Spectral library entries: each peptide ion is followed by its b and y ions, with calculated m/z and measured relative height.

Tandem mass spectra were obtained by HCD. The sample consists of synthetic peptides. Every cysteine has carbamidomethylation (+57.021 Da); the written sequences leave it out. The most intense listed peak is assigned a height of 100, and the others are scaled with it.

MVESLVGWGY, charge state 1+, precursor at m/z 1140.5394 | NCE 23
<pre>
360.159 / 6 (b3);
425.182 / 4 (y3);
447.191 / 7 (b4);
482.203 / 5 (y4);
560.275 / 50 (b5);
581.272 / 33 (y5);
659.343 / 79 (b6);
694.356 / 11 (y6);
716.365 / 50 (b7);
781.388 / 11 (y7);
902.444 / 100 (b8);
910.430 / 7 (y8);
959.466 / 54 (b9)
</pre>

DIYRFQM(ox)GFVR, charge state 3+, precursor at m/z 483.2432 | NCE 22
<pre>
175.119 / 1 (y1);
211.132 / 1 (y3(2+));
229.118 / 10 (b2);
274.187 / 1 (y2);
274.645 / 1 (b4(2+));
313.160 / 1 (y5(2+));
348.179 / 1 (b5(2+));
377.189 / 1 (y6(2+));
392.182 / 1 (b3);
412.208 / 1 (b6(2+));
421.256 / 1 (y3);
450.723 / 1 (y7(2+));
478.277 / 5 (y4);
485.726 / 2 (b7(2+));
514.237 / 1 (b8(2+));
528.774 / 6 (y8(2+));
548.283 / 1 (b4);
610.306 / 100 (y9(2+));
625.313 / 3 (y5);
666.848 / 1 (y10(2+));
695.351 / 1 (b5);
753.371 / 1 (y6);
823.410 / 1 (b6);
900.440 / 1 (y7)
</pre>

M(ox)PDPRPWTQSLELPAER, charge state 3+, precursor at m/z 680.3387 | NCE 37
<pre>
175.119 / 30 (y1);
236.629 / 6 (y4(2+));
245.095 / 11 (b2);
360.122 / 9 (b3);
472.251 / 57 (y4);
585.336 / 36 (y5);
714.378 / 35 (y6);
827.462 / 15 (y7);
840.447 / 100 (y14(2+));
914.494 / 29 (y8);
1042.553 / 5 (y9);
1212.547 / 5 (b10);
1426.733 / 10 (y12)
</pre>

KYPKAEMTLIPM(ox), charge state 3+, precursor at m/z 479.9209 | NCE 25
<pre>
166.053 / 9 (y1);
263.106 / 100 (y2);
292.166 / 7 (b2);
359.200 / 1 (b6(2+));
376.190 / 1 (y3);
389.218 / 1 (b3);
424.720 / 1 (b7(2+));
475.244 / 2 (b8(2+));
517.313 / 1 (b4);
531.786 / 26 (b9(2+));
588.328 / 20 (b10(2+));
636.855 / 1 (b11(2+));
717.393 / 1 (b6);
848.433 / 1 (b7);
949.481 / 1 (b8);
1062.565 / 8 (b9);
1175.649 / 1 (b10)
</pre>

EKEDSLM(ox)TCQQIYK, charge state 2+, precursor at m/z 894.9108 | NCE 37
<pre>
147.113 / 55 (y1);
258.145 / 24 (b2);
310.176 / 100 (y2);
387.187 / 44 (b3);
423.260 / 16 (y3);
551.319 / 18 (y4);
679.377 / 18 (y5);
839.408 / 22 (y6);
940.456 / 28 (y7);
1402.634 / 13 (y11)
</pre>

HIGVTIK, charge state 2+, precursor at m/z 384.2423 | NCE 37
<pre>
147.113 / 100 (y1);
251.150 / 70 (b2);
260.197 / 11 (y2);
308.172 / 14 (b3);
407.240 / 22 (b4);
508.288 / 12 (b5);
517.334 / 16 (y5)
</pre>

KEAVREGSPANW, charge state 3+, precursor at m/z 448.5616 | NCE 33
<pre>
205.097 / 63 (y1);
258.145 / 5 (b2);
292.679 / 1 (b5(2+));
319.140 / 10 (y2);
329.182 / 3 (b3);
357.201 / 1 (b6(2+));
385.711 / 4 (b7(2+));
429.227 / 100 (b8(2+));
477.754 / 20 (b9(2+));
513.272 / 41 (b10(2+));
543.770 / 1 (y10(2+));
570.294 / 17 (b11(2+));
584.352 / 1 (b5);
713.394 / 1 (b6);
770.416 / 2 (b7);
857.448 / 10 (b8);
1025.537 / 7 (b10)
</pre>

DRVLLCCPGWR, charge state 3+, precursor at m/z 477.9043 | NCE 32
<pre>
175.119 / 11 (y1);
242.648 / 1 (b4(2+));
258.140 / 17 (y4(2+));
272.135 / 3 (b2);
299.190 / 3 (b5(2+));
338.155 / 2 (y5(2+));
361.198 / 4 (y2);
371.204 / 5 (b3);
379.205 / 2 (b6(2+));
418.220 / 14 (y3);
484.288 / 35 (b4);
515.273 / 100 (y4);
597.372 / 47 (b5);
658.839 / 1 (y10(2+));
675.303 / 18 (y5);
757.403 / 15 (b6);
835.334 / 7 (y6);
917.433 / 3 (b7);
948.418 / 1 (y7)
</pre>

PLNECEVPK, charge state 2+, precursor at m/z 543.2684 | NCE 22
<pre>
147.113 / 6 (y1);
211.144 / 65 (b2);
244.166 / 96 (y2);
325.187 / 14 (b3);
343.234 / 10 (y3);
438.200 / 4 (y7(2+));
454.230 / 14 (b4);
472.277 / 2 (y4);
494.742 / 5 (y8(2+));
743.303 / 14 (b6);
761.350 / 15 (y6);
842.371 / 48 (b7);
875.393 / 100 (y7);
988.477 / 20 (y8)
</pre>

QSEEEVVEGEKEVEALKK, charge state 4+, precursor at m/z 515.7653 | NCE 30
<pre>
147.113 / 33 (y1);
216.098 / 7 (b2);
275.208 / 20 (y2);
388.292 / 8 (y3);
453.589 / 10 (y12(3+));
459.329 / 14 (y4);
472.792 / 11 (y8(2+));
474.183 / 7 (b4);
537.314 / 4 (y9(2+));
565.824 / 67 (y10(2+));
588.372 / 11 (y5);
603.226 / 25 (b5);
630.346 / 100 (y11(2+));
679.880 / 63 (y12(2+));
687.440 / 10 (y6);
702.294 / 17 (b6);
729.414 / 10 (y13(2+));
793.935 / 5 (y14(2+));
816.483 / 14 (y7);
858.457 / 5 (y15(2+));
944.578 / 5 (y8)
</pre>

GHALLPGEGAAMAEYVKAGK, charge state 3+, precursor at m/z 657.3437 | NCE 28
<pre>
147.113 / 22 (y1);
195.088 / 27 (b2);
204.134 / 8 (y2);
266.125 / 18 (b3);
379.209 / 13 (b4);
397.724 / 8 (y7(2+));
416.719 / 21 (b9(2+));
433.243 / 15 (y8(2+));
452.238 / 25 (b10(2+));
487.756 / 26 (b11(2+));
492.293 / 42 (b5);
498.763 / 14 (y9(2+));
534.281 / 19 (y10(2+));
569.800 / 24 (y11(2+));
665.398 / 12 (y6);
739.869 / 100 (y15(2+));
794.441 / 29 (y7);
796.411 / 32 (y16(2+));
832.431 / 12 (b9);
865.478 / 37 (y8);
888.472 / 27 (y18(2+));
974.505 / 21 (b11);
996.518 / 21 (y9);
1067.555 / 15 (y10)
</pre>

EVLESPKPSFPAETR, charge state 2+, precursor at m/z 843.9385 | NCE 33
<pre>
175.119 / 5 (y1);
229.118 / 29 (b2);
276.167 / 23 (y2);
342.202 / 11 (b3);
405.209 / 1 (y3);
452.730 / 5 (y8(2+));
471.245 / 6 (b4);
476.246 / 1 (y4);
516.777 / 7 (y9(2+));
558.277 / 3 (b5);
565.304 / 9 (y10(2+));
573.299 / 16 (y5);
608.820 / 18 (y11(2+));
655.330 / 2 (b6);
673.341 / 6 (y12(2+));
720.367 / 5 (y6);
729.883 / 15 (y13(2+));
779.417 / 4 (y14(2+));
783.425 / 1 (b7);
807.400 / 5 (y7);
880.477 / 1 (b8);
904.452 / 100 (y8);
1032.547 / 9 (y9);
1114.578 / 1 (b10);
1129.600 / 63 (y10);
1216.632 / 27 (y11);
1282.668 / 1 (b12);
1345.675 / 13 (y12);
1411.710 / 3 (b13);
1458.759 / 5 (y13);
1512.758 / 1 (b14)
</pre>